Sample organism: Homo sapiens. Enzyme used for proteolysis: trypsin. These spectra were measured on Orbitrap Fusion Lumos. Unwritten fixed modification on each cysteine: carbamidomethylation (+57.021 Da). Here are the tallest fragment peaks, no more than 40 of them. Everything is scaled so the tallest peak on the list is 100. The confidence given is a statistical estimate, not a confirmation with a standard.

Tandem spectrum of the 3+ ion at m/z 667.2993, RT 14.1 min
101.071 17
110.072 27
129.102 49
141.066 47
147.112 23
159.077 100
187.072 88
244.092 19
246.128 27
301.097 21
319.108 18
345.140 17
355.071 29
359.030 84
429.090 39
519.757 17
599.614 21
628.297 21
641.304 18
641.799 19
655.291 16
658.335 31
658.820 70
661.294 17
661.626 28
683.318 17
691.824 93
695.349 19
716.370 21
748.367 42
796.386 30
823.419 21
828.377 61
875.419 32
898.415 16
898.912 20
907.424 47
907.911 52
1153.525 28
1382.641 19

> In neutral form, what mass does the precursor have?
(m/z − 1.00728) × 3 = 1998.876 Da.

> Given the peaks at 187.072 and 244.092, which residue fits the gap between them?
For a gap of 57.020, the match is glycine (G), with residue mass 57.021.

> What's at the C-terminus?
K, lysine.

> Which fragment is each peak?
147.112,y1 +K
695.349,y5
823.419,y6 +Q
519.757,y8 2+ +SQ
1153.525,y9 +N[Deamidated]
641.304,y10 2+ +Q
1382.641,y11 +T
691.824,y11 2+
748.367,y12 2+ +I
828.377,y13 2+ +C
907.424,y15 2+ +GT
187.072,b2 +GE
244.092,b3 +G
345.140,b4 +T
129.102,y1-H2O
683.318,y11-NH3 2+
716.370,y12-CH4SO 2+
796.386,y13-CH4SO 2+
875.419,y15-CH4SO 2+
898.415,y15-H2O 2+
898.912,y15-NH3 2+
159.077,a2
661.294,prec-H2O 3+
661.626,prec-NH3 3+
301.097,int GTC-H2O
319.108,int GTC
101.071,imm Q

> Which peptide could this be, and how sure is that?
GEGTCITQN[Deamidated]SQQCM[Oxidation]LKK (0.85); GEGTCITQNSQ[Deamidated]QCM[Oxidation]LKK (0.05); GEGTCITQ[Deamidated]NSQQCM[Oxidation]LKK (0.05)
The peaks do not settle the modification site.